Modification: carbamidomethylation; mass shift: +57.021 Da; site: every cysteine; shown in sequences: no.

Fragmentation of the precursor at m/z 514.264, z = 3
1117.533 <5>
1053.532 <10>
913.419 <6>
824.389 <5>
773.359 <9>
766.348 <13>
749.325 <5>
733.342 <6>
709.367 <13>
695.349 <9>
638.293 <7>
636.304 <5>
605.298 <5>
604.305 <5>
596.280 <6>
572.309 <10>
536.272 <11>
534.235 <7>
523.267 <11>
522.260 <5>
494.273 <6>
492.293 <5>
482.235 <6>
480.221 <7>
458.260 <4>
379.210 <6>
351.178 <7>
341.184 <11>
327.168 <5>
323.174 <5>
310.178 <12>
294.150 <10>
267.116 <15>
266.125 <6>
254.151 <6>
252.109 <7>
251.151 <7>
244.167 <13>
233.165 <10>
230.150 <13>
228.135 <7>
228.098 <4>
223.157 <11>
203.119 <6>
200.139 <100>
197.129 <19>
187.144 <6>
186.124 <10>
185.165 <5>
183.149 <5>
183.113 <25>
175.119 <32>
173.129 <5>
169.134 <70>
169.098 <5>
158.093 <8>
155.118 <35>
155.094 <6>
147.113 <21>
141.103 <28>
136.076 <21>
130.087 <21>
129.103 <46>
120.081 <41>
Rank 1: NIPVGSTVHNVEM[+15.9949]K [fairly confident, 95%]
Calculated monoisotopic mass: 1539.7715 Da
Bond coverage: 7 of 13
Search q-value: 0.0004
From protein: Large ribosomal subunit protein uL2 (rplB, B4F1I7)
Species: Proteus mirabilis
Residues whose order the peaks leave open: N1-I2, P3-V4, G5-V8, V11-E12
Peak labels: 129.103 y1-H2O+, 130.087 y1-NH3+, 147.113 y1+, 200.139 a2+, 228.135 b2+, 230.150 y2-CH4SO+, 254.151 PVG internal, 294.150 y2+, 341.184 PVGS internal, 351.178 VHN internal, 458.260 y4-CH4SO+, 480.221 HNVE internal, 522.260 y4+, 572.309 y5-CH4SO+, 636.304 y5+, 709.367 y6-CH4SO+, 773.359 y6+, 1053.532 y10-CH4SO+, 1117.533 y10+

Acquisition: Organisms in this study: Candida albicans and Proteus mirabilis HI4320. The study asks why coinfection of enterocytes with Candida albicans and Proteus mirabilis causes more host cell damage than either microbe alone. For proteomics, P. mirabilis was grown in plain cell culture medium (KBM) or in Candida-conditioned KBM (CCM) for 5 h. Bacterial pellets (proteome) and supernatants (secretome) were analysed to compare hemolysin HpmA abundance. The sample: strain: HI4320; medium: KBM cell culture medium; treatment: none (unconditioned medium); time: 5 h. The protein sample was treated with trypsin for digestion. Which instrument? Q Exactive HF.